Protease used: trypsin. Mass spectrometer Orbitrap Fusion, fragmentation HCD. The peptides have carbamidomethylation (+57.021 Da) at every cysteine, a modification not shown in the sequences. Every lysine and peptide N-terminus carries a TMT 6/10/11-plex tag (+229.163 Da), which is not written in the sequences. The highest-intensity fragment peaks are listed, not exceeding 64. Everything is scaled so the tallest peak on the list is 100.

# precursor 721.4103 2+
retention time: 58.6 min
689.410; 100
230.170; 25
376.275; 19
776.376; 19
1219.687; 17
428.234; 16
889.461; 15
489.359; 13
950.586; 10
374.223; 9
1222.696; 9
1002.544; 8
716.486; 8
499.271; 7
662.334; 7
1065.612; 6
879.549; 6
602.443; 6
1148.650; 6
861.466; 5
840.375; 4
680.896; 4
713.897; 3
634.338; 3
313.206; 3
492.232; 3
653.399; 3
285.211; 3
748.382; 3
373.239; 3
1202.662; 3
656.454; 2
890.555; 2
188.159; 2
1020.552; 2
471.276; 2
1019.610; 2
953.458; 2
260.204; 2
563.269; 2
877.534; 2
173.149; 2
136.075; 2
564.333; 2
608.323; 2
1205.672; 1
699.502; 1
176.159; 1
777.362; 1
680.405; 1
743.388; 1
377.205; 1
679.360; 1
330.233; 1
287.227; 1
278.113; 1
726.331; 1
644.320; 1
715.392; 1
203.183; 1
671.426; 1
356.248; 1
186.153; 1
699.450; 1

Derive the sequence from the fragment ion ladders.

The 2+ precursor ion, m/z 721.4103, has neutral mass 1440.806 Da.

The y series is read from the C-terminus and starts from water plus a proton (19.018):
y1 376.275: +357.257 = K(+229.16)
y2 489.359: +113.084 = L/I
y3 602.443: +113.084 = L/I
y4 716.486: +114.043 = N
y5 879.549: +163.063 = Y
y6 950.586: +71.037 = A
y7 1065.612: +115.026 = D
From the last y ion up to MH+: 376.20 = M(+15.99) with the terminal +229.16

b series, N-terminal end first, starting from the mass of a proton (1.007):
b1 377.205: +376.198 = M(+15.99) with the terminal +229.16
b2 492.232: +115.027 = D
b3 563.269: +71.037 = A
b4 726.331: +163.062 = Y
b5 840.375: +114.044 = N
b6 953.458: +113.083 = L/I
Between the last b ion and the whole peptide (MH+ - H2O): 470.34 = a gap (could be K(+229.16) + L/I, in either order)

The matched peptide reads M[+15.9949]DAYNIIK and has a calculated mass of 1440.805 Da. The steps do not tell L from I, so the letters chosen there are not shown by the ladders.

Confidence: 99%
Peak identities: 136.08 [imm(Y)] | 230.17 [intact tag] | 376.28 [y1] | 377.21 [b1] | 428.23 [b2-CH4SO] | 489.36 [y2] | 492.23 [b2] | 499.27 [b3-CH4SO] | 563.27 [b3] | 602.44 [y3] | 662.33 [b4-CH4SO] | 689.41 [precursor-CH4SO^2] | 716.49 [y4] | 726.33 [b4] | 776.38 [b5-CH4SO] | 840.38 [b5] | 879.55 [y5] | 889.46 [b6-CH4SO] | 950.59 [y6] | 953.46 [b6] | 1002.54 [b7-CH4SO] | 1065.61 [y7]